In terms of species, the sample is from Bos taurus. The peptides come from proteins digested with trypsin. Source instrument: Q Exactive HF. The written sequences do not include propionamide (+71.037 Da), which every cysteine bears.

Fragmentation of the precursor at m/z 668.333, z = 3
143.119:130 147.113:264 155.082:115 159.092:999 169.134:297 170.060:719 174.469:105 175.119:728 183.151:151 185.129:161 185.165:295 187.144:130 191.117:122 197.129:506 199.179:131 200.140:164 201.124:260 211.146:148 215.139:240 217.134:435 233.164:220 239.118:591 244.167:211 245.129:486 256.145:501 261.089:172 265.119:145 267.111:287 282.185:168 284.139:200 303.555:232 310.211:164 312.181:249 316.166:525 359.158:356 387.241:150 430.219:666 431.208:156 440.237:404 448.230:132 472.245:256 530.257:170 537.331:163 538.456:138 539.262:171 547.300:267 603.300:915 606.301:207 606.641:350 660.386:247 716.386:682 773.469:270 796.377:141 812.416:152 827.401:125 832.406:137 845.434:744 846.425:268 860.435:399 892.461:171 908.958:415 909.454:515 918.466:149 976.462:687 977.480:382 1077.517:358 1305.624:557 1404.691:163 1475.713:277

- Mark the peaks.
  175.119 [y1]; 312.181 [y2]; 440.237 [y3]; 603.300 [y4]; 716.386 [y5]; 845.434 [y6]; 976.462 [y7]; 1077.517 [y8]; 539.262 [y8²⁺]; 1305.624 [y10]; 1404.691 [y11]; 1475.713 [y12]; 860.435 [y14²⁺]; 908.958 [y15²⁺]; 284.139 [b2]; 827.401 [y6-H2O]; 530.257 [y8-H2O²⁺]; 256.145 [a2]; 187.144 [int LT-CO]; 197.129 [int LT-H2O]; 215.139 [int LT]; 217.134 [int PF-CO]; 245.129 [int PF]; 261.089 [int ME]; 316.166 [int PFA]; 159.092 [immonium W]; 909.454 [y15²⁺ iso1]

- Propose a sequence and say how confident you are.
  WPPFAVDLTMELYQHR, very high, 99%

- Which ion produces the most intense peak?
  At m/z 159.092 the ion is immonium W, which denotes the immonium ion of tryptophan.

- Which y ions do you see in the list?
  y1, y2, y3, y4, y5, y6, y7, y8, y10, y11, y12, y14 and y15.

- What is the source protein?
  Lysophosphatidic acid phosphatase type 6 (ACP6, A6H757), residues 353 to 368.

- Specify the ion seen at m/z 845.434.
  The ion at m/z 845.434 is y6, corresponding to the last 6 residues (ELYQHR), charge 1+.